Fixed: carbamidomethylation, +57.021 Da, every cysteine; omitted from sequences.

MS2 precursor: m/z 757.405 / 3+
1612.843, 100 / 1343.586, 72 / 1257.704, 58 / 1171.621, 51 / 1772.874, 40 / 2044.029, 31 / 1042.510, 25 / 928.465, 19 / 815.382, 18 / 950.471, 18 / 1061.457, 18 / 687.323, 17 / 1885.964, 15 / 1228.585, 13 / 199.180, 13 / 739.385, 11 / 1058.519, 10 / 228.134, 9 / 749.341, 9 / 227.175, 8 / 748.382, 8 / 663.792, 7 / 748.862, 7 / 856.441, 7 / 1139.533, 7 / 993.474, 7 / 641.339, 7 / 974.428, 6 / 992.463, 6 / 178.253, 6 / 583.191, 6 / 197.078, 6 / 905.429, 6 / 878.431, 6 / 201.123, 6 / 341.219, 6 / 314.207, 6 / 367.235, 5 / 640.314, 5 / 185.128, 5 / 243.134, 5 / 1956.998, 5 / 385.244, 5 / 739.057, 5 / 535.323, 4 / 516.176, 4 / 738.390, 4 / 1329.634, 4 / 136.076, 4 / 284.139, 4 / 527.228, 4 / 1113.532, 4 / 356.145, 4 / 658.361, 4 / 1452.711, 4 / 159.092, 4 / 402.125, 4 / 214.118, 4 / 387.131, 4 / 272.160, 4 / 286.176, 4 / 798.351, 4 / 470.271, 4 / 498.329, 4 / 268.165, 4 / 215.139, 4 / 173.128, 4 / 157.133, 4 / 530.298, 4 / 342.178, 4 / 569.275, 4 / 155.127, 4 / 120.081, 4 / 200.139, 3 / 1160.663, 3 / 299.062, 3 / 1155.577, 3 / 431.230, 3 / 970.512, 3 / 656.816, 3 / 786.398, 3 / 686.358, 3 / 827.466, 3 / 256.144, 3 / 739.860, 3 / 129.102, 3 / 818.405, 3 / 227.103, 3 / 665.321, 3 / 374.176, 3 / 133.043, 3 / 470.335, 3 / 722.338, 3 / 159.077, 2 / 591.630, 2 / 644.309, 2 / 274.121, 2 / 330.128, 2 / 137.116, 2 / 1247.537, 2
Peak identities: imm. C(cam) = 133.043; y1-H2O = 137.116; y1 = 155.127; a2 = 199.180; b2 = 227.175; internal LSA = 272.160; b3 = 314.207; internal QIV = 341.219; internal PEE = 356.145; b4-H2O = 367.235; b4 = 385.244; internal CPE = 387.131; a5 = 470.335; b5 = 498.329; internal CPEE = 516.176; b6 = 658.361; y8 = 827.466; y16-NH3(2+) = 878.431; y11 = 1160.663; y12 = 1257.704; y15 = 1612.843; y16 = 1772.874; y17 = 1885.964; y18 = 1956.998; y19 = 2044.029
Candidates, best first:
- LLSALCPEEPPVHSSAQIVSK(+8): fairly high
Molecular formula: C93[13C]6H164N24[15N]2O32S
Matched intensity: 38%
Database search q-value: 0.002
Protein's organism: Homo sapiens
Order not shown by the fragments: P7-E9, P11-H13, S14-S20

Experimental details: Taxonomy: Homo sapiens. Protease used: trypsin. Which instrument? Orbitrap Fusion Lumos. Where isotope peaks gave a fragment's charge, it was converted to its singly charged m/z.